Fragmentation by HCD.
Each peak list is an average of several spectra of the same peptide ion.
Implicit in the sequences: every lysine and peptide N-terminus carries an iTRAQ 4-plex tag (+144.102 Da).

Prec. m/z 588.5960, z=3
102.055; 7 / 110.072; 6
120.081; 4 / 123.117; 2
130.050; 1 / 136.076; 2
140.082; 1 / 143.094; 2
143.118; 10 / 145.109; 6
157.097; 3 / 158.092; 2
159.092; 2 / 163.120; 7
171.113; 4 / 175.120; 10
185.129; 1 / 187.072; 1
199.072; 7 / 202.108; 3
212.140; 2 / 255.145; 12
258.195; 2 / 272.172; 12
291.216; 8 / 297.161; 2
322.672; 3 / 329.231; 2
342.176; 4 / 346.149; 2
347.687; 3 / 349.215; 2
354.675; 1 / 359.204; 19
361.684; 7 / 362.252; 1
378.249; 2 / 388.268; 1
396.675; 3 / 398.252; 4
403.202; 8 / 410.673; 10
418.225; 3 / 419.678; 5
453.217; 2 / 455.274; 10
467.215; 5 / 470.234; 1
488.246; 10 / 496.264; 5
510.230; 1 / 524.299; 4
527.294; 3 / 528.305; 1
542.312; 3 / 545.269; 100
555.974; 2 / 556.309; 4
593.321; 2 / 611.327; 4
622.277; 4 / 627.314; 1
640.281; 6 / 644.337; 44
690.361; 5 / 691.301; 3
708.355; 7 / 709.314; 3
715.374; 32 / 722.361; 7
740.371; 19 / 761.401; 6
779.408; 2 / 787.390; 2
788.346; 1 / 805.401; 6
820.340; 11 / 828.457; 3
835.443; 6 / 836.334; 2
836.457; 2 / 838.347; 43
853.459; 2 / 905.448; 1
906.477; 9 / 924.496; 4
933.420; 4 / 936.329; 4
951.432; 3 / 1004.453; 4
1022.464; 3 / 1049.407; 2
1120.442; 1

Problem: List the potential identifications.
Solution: LAS[Phospho]GSS[Phospho]ELAVGESPR
Probability correct: 90%
Other contenders: LAS[Phospho]GS[Phospho]SELAVGESPR, probability 5%
The fragments leave the site open.

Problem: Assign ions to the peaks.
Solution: 102.055 [immonium E] | 143.118 [int(AV-CO)] | 145.109 [whole tag] | 157.097 [int(VG)] | 158.092 [y1-NH3] | 171.113 [int(AV)] | 175.120 [y1] | 185.129 [int(LA)] | 187.072 [int(GE)] | 255.145 [y2-NH3] | 258.195 [b1] | 272.172 [y2] | 322.672 [y6++] | 329.231 [b2] | 342.176 [y3-NH3] | 359.204 [y3] | 398.252 [b3-H3PO4] | 455.274 [b4-H3PO4] | 470.234 [y4-H2O] | 488.246 [y4] | 545.269 [y5] | 622.277 [b5-H2O] | 627.314 [y6-NH3] | 640.281 [b5] | 644.337 [y6] | 715.374 [y7] | 828.457 [y8] | 838.347 [b7-H3PO4] | 936.329 [b7] | 951.432 [b8-H3PO4] | 1022.464 [b9-H3PO4] | 1049.407 [b8] | 1120.442 [b9]

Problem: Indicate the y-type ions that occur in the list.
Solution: y1, y2, y3, y4, y5, y6, y7 and y8.